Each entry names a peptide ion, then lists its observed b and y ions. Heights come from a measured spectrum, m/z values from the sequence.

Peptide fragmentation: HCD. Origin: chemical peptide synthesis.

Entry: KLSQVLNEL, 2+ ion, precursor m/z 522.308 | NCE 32
  moz 132.102 y 63 assignment y1
  moz 242.186 y 11 assignment b2
  moz 261.145 y 7 assignment y2
  moz 278.676 y 4 assignment b5(2+)
  moz 329.218 y 6 assignment b3
  moz 335.218 y 4 assignment b6(2+)
  moz 375.187 y 11 assignment y3
  moz 392.240 y 3 assignment b7(2+)
  moz 456.761 y 17 assignment b8(2+)
  moz 457.277 y 28 assignment b4
  moz 488.271 y 3 assignment y4
  moz 556.345 y 100 assignment b5
  moz 669.429 y 57 assignment b6
  moz 783.472 y 50 assignment b7
  moz 912.515 y 42 assignment b8

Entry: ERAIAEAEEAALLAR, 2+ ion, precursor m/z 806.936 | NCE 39
  moz 175.119 y 100 assignment y1
  moz 246.156 y 17 assignment y2
  moz 286.151 y 34 assignment b2
  moz 357.188 y 11 assignment b3
  moz 359.240 y 12 assignment y3
  moz 371.198 y 6 assignment b7(2+)
  moz 435.719 y 16 assignment b8(2+)
  moz 470.272 y 8 assignment b4
  moz 472.324 y 8 assignment y4
  moz 500.241 y 24 assignment b9(2+)
  moz 535.759 y 12 assignment b10(2+)
  moz 541.309 y 9 assignment b5
  moz 543.361 y 10 assignment y5
  moz 571.278 y 3 assignment b11(2+)
  moz 614.398 y 33 assignment y6
  moz 627.820 y 1 assignment b12(2+)
  moz 670.352 y 22 assignment b6
  moz 741.389 y 18 assignment b7
  moz 742.415 y 30 assignment y14(2+)
  moz 743.441 y 20 assignment y7
  moz 870.432 y 26 assignment b8
  moz 872.484 y 12 assignment y8
  moz 943.521 y 32 assignment y9
  moz 999.474 y 23 assignment b9
  moz 1070.511 y 12 assignment b10
  moz 1072.563 y 23 assignment y10
  moz 1141.548 y 31 assignment b11
  moz 1143.600 y 47 assignment y11
  moz 1254.632 y 15 assignment b12
  moz 1256.684 y 17 assignment y12
  moz 1327.722 y 24 assignment y13
  moz 1367.717 y 5 assignment b13
  moz 1438.754 y 4 assignment b14

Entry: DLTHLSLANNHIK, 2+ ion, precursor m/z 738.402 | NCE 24
  moz 147.113 y 5 assignment y1
  moz 229.118 y 6 assignment b2
  moz 260.197 y 15 assignment y2
  moz 330.166 y 6 assignment b3
  moz 467.225 y 40 assignment b4
  moz 511.299 y 6 assignment y4
  moz 573.823 y 72 assignment y10(2+)
  moz 580.309 y 63 assignment b5
  moz 608.807 y 59 assignment b11(2+)
  moz 624.346 y 53 assignment y11(2+)
  moz 625.342 y 18 assignment y5
  moz 665.349 y 65 assignment b12(2+)
  moz 667.341 y 23 assignment b6
  moz 680.888 y 21 assignment y12(2+)
  moz 696.379 y 37 assignment y6
  moz 780.425 y 5 assignment b7
  moz 809.463 y 24 assignment y7
  moz 851.462 y 13 assignment b8
  moz 896.495 y 100 assignment y8
  moz 965.505 y 4 assignment b9
  moz 1009.579 y 45 assignment y9
  moz 1079.548 y 7 assignment b10
  moz 1146.638 y 10 assignment y10
  moz 1216.607 y 9 assignment b11
  moz 1329.691 y 4 assignment b12

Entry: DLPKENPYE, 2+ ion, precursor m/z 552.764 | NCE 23
  moz 148.060 y 13 assignment y1
  moz 229.118 y 28 assignment b2
  moz 311.124 y 3 assignment y2
  moz 326.171 y 1 assignment b3
  moz 349.179 y 2 assignment b6(2+)
  moz 397.706 y 14 assignment b7(2+)
  moz 408.177 y 8 assignment y3
  moz 438.709 y 100 assignment y7(2+)
  moz 479.237 y 3 assignment b8(2+)
  moz 495.251 y 1 assignment y8(2+)
  moz 522.219 y 1 assignment y4
  moz 583.309 y 1 assignment b5
  moz 651.262 y 1 assignment y5
  moz 697.352 y 35 assignment b6
  moz 779.357 y 2 assignment y6
  moz 794.404 y 2 assignment b7
  moz 876.410 y 60 assignment y7
  moz 957.468 y 6 assignment b8